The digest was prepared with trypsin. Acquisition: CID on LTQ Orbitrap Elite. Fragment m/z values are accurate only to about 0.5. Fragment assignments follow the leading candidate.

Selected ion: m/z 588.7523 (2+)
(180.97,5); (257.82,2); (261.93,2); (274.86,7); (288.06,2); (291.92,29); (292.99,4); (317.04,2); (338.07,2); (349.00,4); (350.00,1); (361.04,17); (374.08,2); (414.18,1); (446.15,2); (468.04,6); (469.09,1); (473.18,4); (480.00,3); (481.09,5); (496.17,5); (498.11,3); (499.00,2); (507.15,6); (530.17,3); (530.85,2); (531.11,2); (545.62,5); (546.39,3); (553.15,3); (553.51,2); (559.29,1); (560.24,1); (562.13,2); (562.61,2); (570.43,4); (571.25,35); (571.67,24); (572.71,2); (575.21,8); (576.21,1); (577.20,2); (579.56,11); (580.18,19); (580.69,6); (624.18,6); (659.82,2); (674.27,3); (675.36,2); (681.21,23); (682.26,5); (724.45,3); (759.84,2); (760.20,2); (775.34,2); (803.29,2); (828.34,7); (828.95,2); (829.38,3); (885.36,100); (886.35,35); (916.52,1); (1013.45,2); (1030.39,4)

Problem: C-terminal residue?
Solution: K, that is, lysine.

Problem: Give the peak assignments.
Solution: 480.00 [y4] | 624.18 [y6] | 681.21 [y7] | 828.34 [y8] | 885.36 [y9] | 1013.45 [y10] | 507.15 [y10²⁺] | 291.92 [b2] | 349.00 [b3] | 496.17 [b4] | 553.15 [b5] | 1030.39 [b10] | 579.56 [precursor-H2O²⁺] | 350.00 [b3 M+1] | 682.26 [y7 M+1] | 886.35 [y9 M+1]

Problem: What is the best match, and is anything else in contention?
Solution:
1) YQGFGGSSMDK [0.99]

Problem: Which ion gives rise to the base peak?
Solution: You are looking at y9 at m/z 885.36, which corresponds to the last 9 residues (GFGGSSMDK), charge 1+.

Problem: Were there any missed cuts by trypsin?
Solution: No.

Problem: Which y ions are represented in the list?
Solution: y4, y6, y7, y8, y9 and y10.